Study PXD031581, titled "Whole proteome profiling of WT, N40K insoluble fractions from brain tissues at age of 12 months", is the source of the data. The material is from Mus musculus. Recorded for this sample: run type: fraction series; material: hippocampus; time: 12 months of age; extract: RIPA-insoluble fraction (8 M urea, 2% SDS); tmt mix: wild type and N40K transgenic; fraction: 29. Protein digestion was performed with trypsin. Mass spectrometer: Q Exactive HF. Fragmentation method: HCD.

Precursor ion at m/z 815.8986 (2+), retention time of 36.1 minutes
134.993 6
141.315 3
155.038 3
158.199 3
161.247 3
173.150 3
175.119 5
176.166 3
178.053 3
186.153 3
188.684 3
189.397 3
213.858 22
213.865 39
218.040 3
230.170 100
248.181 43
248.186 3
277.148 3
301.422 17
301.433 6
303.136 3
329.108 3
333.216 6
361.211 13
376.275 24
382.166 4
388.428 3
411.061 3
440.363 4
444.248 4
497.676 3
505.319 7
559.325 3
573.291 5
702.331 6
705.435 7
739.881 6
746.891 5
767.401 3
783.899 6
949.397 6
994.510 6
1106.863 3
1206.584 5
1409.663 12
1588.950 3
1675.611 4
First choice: (tmt)-MM(ox)EEC(cam)SLEK(tmt)
Confidence in the match: highly likely
Elemental formula: C61[13C]8H117N13[15N]2O23S3
Calculated monoisotopic mass: 1629.7818 Da
Precursor mass error: +0.5 ppm
Matched intensity: 45%
Cleavages seen: 5 of 8
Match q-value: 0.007
Protein: Voltage-dependent R-type calcium channel subunit alpha-1E (Cacna1e, Q61290)
Protein positions: 1436-1444
Organism: Mus musculus
Neutral mass: 1629.783 Da
Assigned peaks: 230.170 cleaved tag | 333.216 a(1) | 361.211 b(1) | 376.275 y(1) | 444.248 b(2)-CH4SO | 505.319 y(2) | 573.291 b(3)-CH4SO | 702.331 b(4)-CH4SO | 705.435 y(4) | 783.899 precursor-CH4SO++ | 949.397 b(6)-CH4SO | 994.510 y(6) | 1206.584 y(8)-CH4SO